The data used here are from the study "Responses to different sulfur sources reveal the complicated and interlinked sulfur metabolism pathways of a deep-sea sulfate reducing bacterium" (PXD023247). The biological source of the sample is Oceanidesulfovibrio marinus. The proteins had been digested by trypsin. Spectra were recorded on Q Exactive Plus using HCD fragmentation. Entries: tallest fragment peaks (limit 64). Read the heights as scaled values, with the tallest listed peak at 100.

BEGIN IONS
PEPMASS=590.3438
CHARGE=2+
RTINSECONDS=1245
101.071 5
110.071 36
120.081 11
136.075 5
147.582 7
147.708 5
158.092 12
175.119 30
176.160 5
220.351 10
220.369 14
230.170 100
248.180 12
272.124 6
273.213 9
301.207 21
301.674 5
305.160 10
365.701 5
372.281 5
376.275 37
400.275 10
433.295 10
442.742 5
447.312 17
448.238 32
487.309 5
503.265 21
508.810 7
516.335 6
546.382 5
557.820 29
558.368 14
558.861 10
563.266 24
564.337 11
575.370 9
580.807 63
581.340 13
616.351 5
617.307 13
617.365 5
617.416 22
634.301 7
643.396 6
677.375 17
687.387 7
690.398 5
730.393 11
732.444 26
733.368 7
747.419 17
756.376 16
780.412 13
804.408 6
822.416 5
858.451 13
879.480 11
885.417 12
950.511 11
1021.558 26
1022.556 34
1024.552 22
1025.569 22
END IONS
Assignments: 230.170 intact tag | 273.213 a(1)+ | 301.207 b(1)+ | 372.281 a(2)+ | 376.275 y(1)+ | 400.275 b(2)+ | 433.295 y(2)+ | 487.309 b(3)+ | 564.337 y(3)+ | 581.340 precursor-H2O++ | 616.351 b(4)+ | 780.412 y(5)+ | 804.408 b(6)+ | 879.480 y(6)+
Call: (tmt)-AVSEMGK(tmt) - confident, 99%
Modified residues: a TMT 6/10/11-plex tag on the N-terminus and a TMT 6/10/11-plex tag on K7 | Calculated monoisotopic mass: 1178.6735 Da | Precursor error: -0.4 ppm | Bonds covered: 6 of 6 | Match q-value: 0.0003 | From protein: Homocysteine biosynthesis enzyme sulfur-incorporation domain-containing protein (DQK91_03270, A0A6P1ZK58) | Taxon: Oceanidesulfovibrio marinus | Order not fixed by the main ion series: none